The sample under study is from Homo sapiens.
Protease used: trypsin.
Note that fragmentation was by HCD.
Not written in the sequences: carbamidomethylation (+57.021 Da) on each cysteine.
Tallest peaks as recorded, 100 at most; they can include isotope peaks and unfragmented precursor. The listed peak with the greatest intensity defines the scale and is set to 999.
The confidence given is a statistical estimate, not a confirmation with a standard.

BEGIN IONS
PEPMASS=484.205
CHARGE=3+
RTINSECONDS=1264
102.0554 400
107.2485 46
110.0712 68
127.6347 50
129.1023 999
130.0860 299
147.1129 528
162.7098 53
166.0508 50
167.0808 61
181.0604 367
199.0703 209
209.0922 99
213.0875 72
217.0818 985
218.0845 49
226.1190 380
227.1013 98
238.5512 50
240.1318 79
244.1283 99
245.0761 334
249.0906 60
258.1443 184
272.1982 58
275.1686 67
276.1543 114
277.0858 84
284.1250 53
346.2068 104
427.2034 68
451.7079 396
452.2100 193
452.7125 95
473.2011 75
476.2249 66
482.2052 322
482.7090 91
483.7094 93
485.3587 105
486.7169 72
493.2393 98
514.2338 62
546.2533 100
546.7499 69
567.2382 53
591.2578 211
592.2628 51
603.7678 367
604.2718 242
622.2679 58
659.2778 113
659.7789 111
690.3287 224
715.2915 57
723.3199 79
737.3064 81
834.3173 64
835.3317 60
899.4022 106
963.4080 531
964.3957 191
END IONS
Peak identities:
102.0554,immonium E
129.1023,y1-H2O
130.0860,y1-NH3
147.1129,y1
209.0922,internal-PE-H2O
217.0818,a2
218.0845,a2 iso1
227.1013,internal-PE
244.1283,internal-DK
245.0761,b2
249.0906,internal-EM[Oxidation]-CO
258.1443,y2-NH3
275.1686,y2
277.0858,internal-EM[Oxidation]
284.1250,b5-H2O²⁺
346.2068,y3
473.2011,y8-H2O²⁺
476.2249,y4-NH3
482.2052,y8²⁺
482.7090,y8²⁺ iso1
493.2393,y4
546.2533,y9²⁺
546.7499,y9²⁺ iso1
567.2382,b5-H2O
603.7678,y10²⁺
604.2718,y10²⁺ iso1
659.2778,y11-H2O²⁺
659.7789,y11-H2O²⁺ iso1
737.3064,y6
899.4022,y8-CH4SO
963.4080,y8
Possible identities:
  DEDKPEDEM[Oxidation]AQK (almost certain)
Modified residues: oxidation on M9
Chemical formula: C57H91N15O27S
Intensity explained: 65%
Cleavages seen: 8 of 11
Protein: Calmodulin-regulated spectrin-associated protein 3 (CAMSAP3, Q9P1Y5)
Species: Homo sapiens
Order not shown by the fragments: D1-E2, P5-E6, D7-E8